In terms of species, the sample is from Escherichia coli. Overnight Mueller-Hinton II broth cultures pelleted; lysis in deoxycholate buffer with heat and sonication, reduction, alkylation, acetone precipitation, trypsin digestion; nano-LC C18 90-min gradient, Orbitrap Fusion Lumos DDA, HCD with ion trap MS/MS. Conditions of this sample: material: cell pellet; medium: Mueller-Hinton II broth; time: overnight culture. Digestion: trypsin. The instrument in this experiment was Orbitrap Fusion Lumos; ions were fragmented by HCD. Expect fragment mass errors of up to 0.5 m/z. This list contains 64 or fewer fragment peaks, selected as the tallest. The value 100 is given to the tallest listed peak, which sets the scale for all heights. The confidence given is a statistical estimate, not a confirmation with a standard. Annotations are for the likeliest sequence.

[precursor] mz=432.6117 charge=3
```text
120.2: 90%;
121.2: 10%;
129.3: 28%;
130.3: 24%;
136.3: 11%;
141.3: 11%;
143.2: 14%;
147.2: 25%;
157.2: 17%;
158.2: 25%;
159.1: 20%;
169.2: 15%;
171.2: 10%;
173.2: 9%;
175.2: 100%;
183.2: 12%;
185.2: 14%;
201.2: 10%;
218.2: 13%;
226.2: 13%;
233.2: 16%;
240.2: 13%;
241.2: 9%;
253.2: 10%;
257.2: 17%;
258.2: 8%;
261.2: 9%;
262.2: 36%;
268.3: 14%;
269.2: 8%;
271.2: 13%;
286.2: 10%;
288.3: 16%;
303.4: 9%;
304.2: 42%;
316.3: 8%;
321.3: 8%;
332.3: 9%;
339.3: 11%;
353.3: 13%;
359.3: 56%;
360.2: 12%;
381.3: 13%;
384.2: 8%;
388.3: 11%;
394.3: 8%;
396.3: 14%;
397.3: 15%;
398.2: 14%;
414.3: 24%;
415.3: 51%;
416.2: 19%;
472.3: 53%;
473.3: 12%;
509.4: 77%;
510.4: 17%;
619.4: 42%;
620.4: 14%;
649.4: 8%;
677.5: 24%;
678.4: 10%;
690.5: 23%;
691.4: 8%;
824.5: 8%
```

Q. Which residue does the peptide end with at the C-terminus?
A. Arginine (R)

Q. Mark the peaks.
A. {"175.2": "y1", "120.2": "F immonium", "509.4": "b5", "359.3": "y3", "472.3": "y4", "619.4": "y5", "677.5": "b7", "690.5": "y6", "510.4": "b5 iso1", "288.3": "y2", "620.4": "y5 iso1", "396.3": "b4", "226.2": "b2", "271.2": "y2-NH3", "360.2": "y3 iso1", "473.3": "y4 iso1", "339.3": "b3 or b7^2+", "678.4": "b7 iso1", "824.5": "b8", "691.4": "y6 iso1", "321.3": "b3-H2O", "394.3": "y7^2+"}

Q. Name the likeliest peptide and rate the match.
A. KPLGIPAFLAIR, 99%